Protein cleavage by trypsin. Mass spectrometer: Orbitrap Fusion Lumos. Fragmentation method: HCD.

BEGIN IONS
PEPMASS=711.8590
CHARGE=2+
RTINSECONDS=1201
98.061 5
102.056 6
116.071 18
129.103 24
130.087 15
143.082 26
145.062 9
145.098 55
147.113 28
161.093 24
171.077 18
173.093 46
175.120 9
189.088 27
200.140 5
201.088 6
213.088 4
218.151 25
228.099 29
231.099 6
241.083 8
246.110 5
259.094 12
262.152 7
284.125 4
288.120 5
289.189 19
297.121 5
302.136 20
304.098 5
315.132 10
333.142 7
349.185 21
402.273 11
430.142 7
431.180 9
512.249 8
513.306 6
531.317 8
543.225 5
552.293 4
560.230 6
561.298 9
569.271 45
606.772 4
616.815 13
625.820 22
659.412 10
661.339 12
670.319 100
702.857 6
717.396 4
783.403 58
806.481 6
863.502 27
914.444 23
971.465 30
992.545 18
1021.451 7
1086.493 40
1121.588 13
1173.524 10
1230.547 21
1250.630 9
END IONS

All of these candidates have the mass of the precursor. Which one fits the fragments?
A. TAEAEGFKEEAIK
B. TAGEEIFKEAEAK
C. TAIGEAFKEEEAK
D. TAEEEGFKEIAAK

Answer: D
b and y ions matched to peaks: 8 for A, 6 for B, 7 for C and 18 for D.

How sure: very strong
Explained peaks:
- 147.113: y1
- 218.151: y2
- 289.189: y3
- 402.273: y4
- 531.317: y5
- 659.412: y6
- 806.481: y7
- 863.502: y8
- 992.545: y9
- 1121.588: y10
- 561.298: y10++
- 1250.630: y11
- 625.820: y11++
- 661.339: y12++
- 173.093: b2
- 302.136: b3
- 431.180: b4
- 1021.451: b9
- 129.103: y1-H2O
- 130.087: y1-NH3
- 200.140: y2-H2O
- 513.306: y5-H2O
- 552.293: y10-H2O++
- 616.815: y11-H2O++
- 284.125: b3-H2O
- 145.098: a2
- 702.857: p-H2O++
- 102.056: imm. E